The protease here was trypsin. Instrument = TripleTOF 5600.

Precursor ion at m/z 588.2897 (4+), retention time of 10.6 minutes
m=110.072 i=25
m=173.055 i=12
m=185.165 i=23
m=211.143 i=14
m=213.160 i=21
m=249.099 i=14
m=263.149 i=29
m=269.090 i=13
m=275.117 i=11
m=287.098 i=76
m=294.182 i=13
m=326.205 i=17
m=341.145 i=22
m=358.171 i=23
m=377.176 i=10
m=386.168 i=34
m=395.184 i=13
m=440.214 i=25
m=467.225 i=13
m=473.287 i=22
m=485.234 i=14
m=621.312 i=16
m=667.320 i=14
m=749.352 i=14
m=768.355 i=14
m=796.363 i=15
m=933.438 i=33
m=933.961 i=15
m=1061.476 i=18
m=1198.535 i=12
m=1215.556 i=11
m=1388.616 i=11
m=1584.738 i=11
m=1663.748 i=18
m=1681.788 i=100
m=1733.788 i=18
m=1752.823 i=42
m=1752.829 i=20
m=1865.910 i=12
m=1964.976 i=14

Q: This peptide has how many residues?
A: 20 residues in total.

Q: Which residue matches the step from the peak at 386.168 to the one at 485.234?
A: The interval measures 99.066 and matches valine (V), residue mass 99.068.

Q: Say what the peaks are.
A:
mz,ion
294.182,y2 +FK
621.312,y4 +HW(kyn)
749.352,y11^2
1584.738,y12 +S
1681.788,y13 +P
1752.823,y14 +A
1865.910,y15 +L
1964.976,y16 +V
173.055,b2 +DG
287.098,b3 +N
386.168,b4 +V
485.234,b5 +V
933.961,b17^2
269.090,b3-H2O
467.225,b5-H2O
358.171,a4
185.165,internal VL-CO
213.160,internal VL
667.320,internal PSNPRD
110.072,H immonium

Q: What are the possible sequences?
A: DGNVVLAPSNPRDEHQHW(kyn)FK 85%